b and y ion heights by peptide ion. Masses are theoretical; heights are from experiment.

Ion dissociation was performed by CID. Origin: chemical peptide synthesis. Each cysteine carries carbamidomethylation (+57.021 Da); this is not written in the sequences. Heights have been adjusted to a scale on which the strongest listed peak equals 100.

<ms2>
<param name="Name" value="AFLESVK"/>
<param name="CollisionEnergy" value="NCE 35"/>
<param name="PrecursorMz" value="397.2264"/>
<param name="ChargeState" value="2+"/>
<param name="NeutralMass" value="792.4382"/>
<mzs>219.113 288.174 332.197 333.213 361.708 461.239 462.256 575.340 722.408</mzs>
<intensities>33 2 5 3 4 1 14 100 3</intensities>
<assignment>"b2" "y5++" "b3" "y3" "y6++" "b4" "y4" "y5" "y6"</assignment>
</ms2>

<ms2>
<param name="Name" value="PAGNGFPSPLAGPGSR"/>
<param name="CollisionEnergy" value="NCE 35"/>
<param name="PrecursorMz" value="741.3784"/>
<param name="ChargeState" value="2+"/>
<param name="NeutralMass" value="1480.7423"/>
<mzs>226.119 340.162 416.225 469.756 473.247 543.291 544.284 571.801 628.823 641.304 657.368 692.852 728.336 754.421 825.389 841.453 938.505 1009.510 1085.574 1142.595 1256.638 1313.660</mzs>
<intensities>1 4 4 2 12 2 23 1 3 3 5 3 6 13 2 5 100 4 5 5 1 2</intensities>
<assignment>"b3" "b4" "y4" "y10++" "y5" "y11++" "y6" "y12++" "y13++" "b7" "y7" "y15++" "b8" "y8" "b9" "y9" "y10" "b11" "y11" "y12" "y13" "y14"</assignment>
</ms2>

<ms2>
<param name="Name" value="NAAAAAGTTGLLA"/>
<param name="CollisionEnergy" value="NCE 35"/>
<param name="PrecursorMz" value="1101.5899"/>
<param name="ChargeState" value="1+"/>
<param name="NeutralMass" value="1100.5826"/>
<mzs>575.340 628.305 632.361 703.398 729.353 774.436 786.374 845.473 899.458 916.510 1012.542</mzs>
<intensities>1 3 6 7 4 6 5 3 55 2 100</intensities>
<assignment>"y6" "b8" "y7" "y8" "b9" "y9" "b10" "y10" "b11" "y11" "b12"</assignment>
</ms2>

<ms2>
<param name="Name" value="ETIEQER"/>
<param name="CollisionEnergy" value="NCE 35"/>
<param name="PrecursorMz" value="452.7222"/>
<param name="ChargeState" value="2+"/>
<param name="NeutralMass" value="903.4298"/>
<mzs>175.119 231.098 281.135 304.162 337.677 344.182 388.201 432.220 473.224 561.263 601.283 674.347 730.325</mzs>
<intensities>18 5 5 67 39 2 2 100 2 95 1 20 1</intensities>
<assignment>"y1" "b2" "y4++" "y2" "y5++" "b3" "y6++" "y3" "b4" "y4" "b5" "y5" "b6"</assignment>
</ms2>

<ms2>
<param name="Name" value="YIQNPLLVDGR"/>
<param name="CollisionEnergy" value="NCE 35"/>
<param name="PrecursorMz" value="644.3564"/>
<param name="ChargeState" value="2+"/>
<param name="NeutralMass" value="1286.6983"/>
<mzs>232.140 277.155 347.167 385.232 405.213 446.236 506.283 519.256 559.320 562.825 616.309 672.404 729.393 769.457 842.477 883.500 941.545 1011.558 1056.572</mzs>
<intensities>15 15 31 4 22 41 41 30 21 5 3 6 7 100 15 73 19 52 11</intensities>
<assignment>"y2" "b2" "y3" "y7++" "b3" "y4" "y9++" "b4" "y5" "y10++" "b5" "y6" "b6" "y7" "b7" "y8" "b8" "y9" "b9"</assignment>
</ms2>

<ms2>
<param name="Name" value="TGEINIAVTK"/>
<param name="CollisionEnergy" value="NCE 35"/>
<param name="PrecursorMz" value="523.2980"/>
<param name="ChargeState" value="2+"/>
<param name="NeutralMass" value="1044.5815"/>
<mzs>159.076 248.160 288.119 347.229 401.203 418.266 444.263 472.774 515.246 531.350 628.330 645.393 699.367 758.477 798.436 887.520 899.483 944.541</mzs>
<intensities>11 29 49 25 24 51 8 4 8 16 14 100 11 91 25 33 6 9</intensities>
<assignment>"b2" "y2" "b3" "y3" "b4" "y4" "y8++" "y9++" "b5" "y5" "b6" "y6" "b7" "y7" "b8" "y8" "b9" "y9"</assignment>
</ms2>

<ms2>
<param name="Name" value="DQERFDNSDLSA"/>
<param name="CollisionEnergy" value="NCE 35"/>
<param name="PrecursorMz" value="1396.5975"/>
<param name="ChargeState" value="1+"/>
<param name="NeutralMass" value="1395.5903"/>
<mzs>529.237 676.305 791.332 905.375 992.407 1024.469 1107.434 1153.512 1220.518 1281.571 1307.550</mzs>
<intensities>3 15 42 3 24 17 100 3 5 60 5</intensities>
<assignment>"b4" "b5" "b6" "b7" "b8" "y9" "b9" "y10" "b10" "y11" "b11"</assignment>
</ms2>

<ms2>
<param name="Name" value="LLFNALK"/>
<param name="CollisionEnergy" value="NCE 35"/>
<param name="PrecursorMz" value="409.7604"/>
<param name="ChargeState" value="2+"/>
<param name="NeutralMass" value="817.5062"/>
<mzs>147.113 227.175 445.277 592.345 672.408 705.429</mzs>
<intensities>1 29 3 100 2 6</intensities>
<assignment>"y1" "b2" "y4" "y5" "b6" "y6"</assignment>
</ms2>

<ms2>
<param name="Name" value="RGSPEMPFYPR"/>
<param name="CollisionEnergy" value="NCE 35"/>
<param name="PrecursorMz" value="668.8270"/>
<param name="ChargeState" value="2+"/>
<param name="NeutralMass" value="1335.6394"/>
<mzs>214.130 272.172 301.162 329.652 378.179 398.215 405.702 435.235 451.713 518.750 527.257 533.245 562.266 581.771 582.303 590.776 658.298 679.356 755.350 810.397 902.419 939.439 1036.492 1065.482 1123.524 1162.535 1180.546</mzs>
<intensities>2 12 5 3 6 2 3 6 2 3 70 2 3 3 7 2 31 31 2 100 45 3 28 81 15 16 45</intensities>
<assignment>"b2" "y2" "b3" "b6++" "b7++" "b4" "y6++" "y3" "b8++" "y8++" "b5" "b9++" "y9++" "b10++" "y4" "y10++" "b6" "y5" "b7" "y6" "b8" "y7" "y8" "b9" "y9" "b10" "y10"</assignment>
</ms2>

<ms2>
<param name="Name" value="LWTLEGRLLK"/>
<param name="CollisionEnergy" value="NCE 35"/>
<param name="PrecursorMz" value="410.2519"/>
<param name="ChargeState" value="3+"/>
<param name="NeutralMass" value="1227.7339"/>
<mzs>130.602 187.144 293.705 300.171 358.227 401.218 414.769 465.293 541.821 558.332</mzs>
<intensities>3 4 8 16 1 3 2 100 8 11</intensities>
<assignment>"y2++" "y3++" "y5++" "b2" "y6++" "b3" "y7++" "y8++" "b9++" "y9++"</assignment>
</ms2>

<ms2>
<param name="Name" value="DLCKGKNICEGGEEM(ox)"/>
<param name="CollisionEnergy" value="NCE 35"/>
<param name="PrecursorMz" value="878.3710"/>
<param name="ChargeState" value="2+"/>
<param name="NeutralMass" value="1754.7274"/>
<mzs>295.096 389.149 424.138 481.160 517.244 538.181 574.265 609.784 638.295 667.224 684.300 702.360 731.327 764.315 795.848 816.403 820.857 827.255 929.487 940.339 1054.382 1089.518 1182.477 1218.561 1239.498 1275.582 1332.604 1367.593 1461.646</mzs>
<intensities>2 8 2 3 4 10 3 1 2 8 9 16 11 24 60 6 100 30 32 8 8 11 3 21 20 5 6 5 11</intensities>
<assignment>"y2" "b3" "y3" "y4" "b4" "y5" "b5" "b10++" "b11++" "y6" "y12++" "b6" "b13++" "y13++" "b14++" "b7" "y14++" "y7" "b8" "y8" "y9" "b9" "y10" "b10" "y11" "b11" "b12" "y12" "b13"</assignment>
</ms2>

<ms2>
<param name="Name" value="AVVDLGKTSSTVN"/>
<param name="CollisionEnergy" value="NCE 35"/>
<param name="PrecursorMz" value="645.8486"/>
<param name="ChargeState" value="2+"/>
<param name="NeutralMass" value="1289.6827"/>
<mzs>232.129 270.181 333.177 342.208 368.695 385.208 392.732 397.206 420.209 436.248 498.292 507.241 511.262 530.288 555.314 560.796 579.822 608.289 610.330 683.409 736.384 784.456 793.405 871.488 906.489 958.520 1021.516 1059.568 1120.584 1158.636</mzs>
<intensities>5 8 4 2 4 13 2 3 16 6 64 10 7 16 14 34 100 21 20 9 5 10 45 33 11 10 15 20 3 25</intensities>
<assignment>"y2" "b3" "y3" "b7++" "y7++" "b4" "b8++" "y8++" "y4" "b9++" "b5" "y5" "y10++" "b11++" "b6" "y11++" "b12++" "y6" "y12++" "b7" "y7" "b8" "y8" "b9" "y9" "b10" "y10" "b11" "y11" "b12"</assignment>
</ms2>

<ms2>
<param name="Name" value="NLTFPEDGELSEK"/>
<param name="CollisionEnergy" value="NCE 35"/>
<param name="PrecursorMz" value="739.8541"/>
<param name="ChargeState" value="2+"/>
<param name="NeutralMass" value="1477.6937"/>
<mzs>228.134 329.182 363.187 476.271 502.233 575.767 605.314 626.291 662.336 682.833 777.362 817.373 874.394 906.405 1003.437 1116.521 1150.526 1203.553 1251.574</mzs>
<intensities>7 8 3 7 7 3 1 8 4 4 1 1 1 2 100 2 36 1 28</intensities>
<assignment>"b2" "b3" "y3" "y4" "y9++" "y10++" "y5" "y11++" "y6" "y12++" "y7" "b7" "b8" "y8" "b9" "b10" "y10" "b11" "y11"</assignment>
</ms2>